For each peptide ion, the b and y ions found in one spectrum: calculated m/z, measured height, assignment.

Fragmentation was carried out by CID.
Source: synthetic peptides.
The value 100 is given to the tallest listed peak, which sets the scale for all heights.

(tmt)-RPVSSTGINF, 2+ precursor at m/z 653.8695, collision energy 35
- 280.129	7% (y2)
- 378.732	1% (b5++)
- 386.271	8% (b1)
- 429.256	2% (b6++)
- 457.766	18% (b7++)
- 514.309	30% (b8++)
- 551.282	2% (y5)
- 571.330	100% (b9++)
- 582.393	5% (b3)
- 638.314	4% (y6)
- 725.346	1% (y7)
- 756.457	3% (b5)
- 857.504	4% (b6)
- 914.526	13% (b7)
- 921.468	4% (y9)
- 1027.610	26% (b8)
- 1141.653	3% (b9)

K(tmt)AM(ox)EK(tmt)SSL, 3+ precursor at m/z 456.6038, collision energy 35
- 219.134	14% (y2)
- 288.672	9% (b3++)
- 306.166	21% (y3)
- 353.194	7% (b4++)
- 396.737	16% (y5++)
- 429.302	39% (b2)
- 470.255	16% (y6++)
- 531.823	100% (b5++)
- 575.339	59% (b6++)
- 576.338	16% (b3)
- 618.855	20% (b7++)
- 663.424	5% (y4)
- 792.466	9% (y5)

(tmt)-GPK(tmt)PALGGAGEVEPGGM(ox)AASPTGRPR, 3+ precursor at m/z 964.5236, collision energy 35
- 604.382	25% (b9++)
- 635.820	100% (y13++)
- 697.414	25% (b11++)
- 749.875	25% (y15++)
- 811.469	100% (b13++)
- 912.501	25% (y9)
- 1359.226	25% (b25++)
- 1393.820	25% (b11)
- 1621.931	100% (b13)

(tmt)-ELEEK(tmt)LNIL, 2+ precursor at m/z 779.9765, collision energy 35
- 359.229	6% (y3)
- 415.289	2% (y5++)
- 472.313	4% (y4)
- 544.332	11% (y7++)
- 601.339	25% (b3)
- 657.887	100% (b7++)
- 714.429	93% (b8++)
- 730.382	7% (b4)
- 829.571	7% (y5)
- 958.613	6% (y6)
- 1087.640	5% (b5)
- 1200.740	6% (y8)

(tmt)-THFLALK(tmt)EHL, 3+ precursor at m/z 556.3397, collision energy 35
- 269.161	9% (y2)
- 308.176	10% (b3++)
- 331.218	1% (b1)
- 364.718	13% (b4++)
- 378.234	4% (y4++)
- 398.203	5% (y3)
- 400.237	16% (b5++)
- 434.776	10% (y5++)
- 456.779	3% (b6++)
- 468.277	12% (b2)
- 470.295	11% (y6++)
- 526.837	4% (y7++)
- 600.371	5% (y8++)
- 615.345	7% (b3)
- 635.408	48% (b7++)
- 668.901	2% (y9++)
- 699.929	100% (b8++)
- 728.429	7% (b4)
- 755.461	16% (y4)
- 768.459	3% (b9++)
- 799.466	5% (b5)
- 868.545	3% (y5)
- 912.550	2% (b6)
- 939.582	4% (y6)

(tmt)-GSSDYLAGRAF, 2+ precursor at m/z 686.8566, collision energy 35
- 237.123	1% (y2)
- 287.192	2% (b1)
- 374.224	2% (b2)
- 450.246	3% (y4)
- 461.256	3% (b3)
- 500.248	6% (y9++)
- 521.283	5% (y5)
- 543.764	2% (y10++)
- 568.799	58% (b9++)
- 576.283	100% (b4)
- 604.317	15% (b10++)
- 634.367	77% (y6)
- 739.346	18% (b5)
- 797.430	93% (y7)
- 852.430	22% (b6)
- 912.457	3% (y8)
- 923.467	15% (b7)
- 980.489	5% (b8)
- 999.489	4% (y9)
- 1086.521	3% (y10)

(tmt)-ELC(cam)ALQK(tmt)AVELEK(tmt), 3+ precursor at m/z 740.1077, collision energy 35
- 359.213	17% (b1)
- 376.276	26% (y1)
- 472.297	10% (b2)
- 505.318	16% (y2)
- 618.402	36% (y3)
- 632.328	12% (b3)
- 637.908	27% (y7++)
- 651.386	45% (b7++)
- 686.905	100% (b8++)
- 701.937	18% (y8++)
- 703.365	17% (b4)
- 747.445	25% (y4)
- 758.479	11% (y9++)
- 793.998	16% (y10++)
- 800.960	75% (b10++)
- 816.449	14% (b5)
- 846.513	25% (y5)
- 857.502	25% (b11++)
- 874.013	28% (y11++)
- 917.551	26% (y6)
- 922.024	44% (b12++)
- 930.555	46% (y12++)
- 944.507	13% (b6)
- 1274.808	3% (y7)
- 1301.765	1% (b7)
- 1372.802	2% (b8)
- 1402.867	1% (y8)
- 1471.871	1% (b9)
- 1600.913	1% (b10)

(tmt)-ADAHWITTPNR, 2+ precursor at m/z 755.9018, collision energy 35
- 289.162	1% (y2)
- 301.207	9% (b1)
- 386.215	14% (y3)
- 405.708	13% (b5++)
- 416.234	99% (b2)
- 444.240	1% (y7++)
- 462.250	4% (b6++)
- 487.262	40% (y4)
- 512.770	3% (y8++)
- 588.310	31% (y5)
- 605.802	1% (y10++)
- 611.825	2% (b9++)
- 624.330	41% (b4)
- 668.846	6% (b10++)
- 701.394	28% (y6)
- 810.410	36% (b5)
- 887.473	44% (y7)
- 923.494	38% (b6)
- 1024.532	44% (y8)
- 1095.569	100% (y9)
- 1125.589	12% (b8)
- 1210.596	18% (y10)
- 1336.685	9% (b10)

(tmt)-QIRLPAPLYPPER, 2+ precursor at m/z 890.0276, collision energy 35
- 358.229	12% (b1)
- 498.267	38% (y4)
- 627.414	38% (b3)
- 641.398	25% (b9++)
- 689.924	12% (b10++)
- 711.417	12% (y12++)
- 740.498	12% (b4)
- 802.972	50% (b12++)
- 837.551	50% (b5)
- 871.467	25% (y7)
- 1039.557	50% (y9)
- 1118.725	25% (b8)
- 1152.641	38% (y10)
- 1281.788	100% (b9)
- 1604.936	75% (b12)

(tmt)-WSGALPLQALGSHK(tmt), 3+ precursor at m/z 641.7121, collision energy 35
- 257.171	10% (y2++)
- 300.687	5% (y3++)
- 329.198	11% (y4++)
- 376.276	28% (y1)
- 385.740	12% (y5++)
- 416.250	4% (b1)
- 421.258	32% (y6++)
- 485.288	2% (y7++)
- 503.282	2% (b2)
- 513.335	28% (y2)
- 560.303	2% (b3)
- 590.356	17% (y9++)
- 600.367	18% (y3)
- 631.340	10% (b4)
- 657.388	61% (y4)
- 710.927	2% (y12++)
- 744.424	100% (b5)
- 754.443	8% (y13++)
- 770.472	21% (y5)
- 774.430	7% (b13++)
- 841.509	17% (y6)
- 954.561	13% (b7)
- 969.568	3% (y7)
- 1082.652	7% (y8)
- 1153.657	8% (b9)
- 1179.705	2% (y9)
- 1266.741	5% (b10)
- 1323.762	2% (b11)
- 1410.794	3% (b12)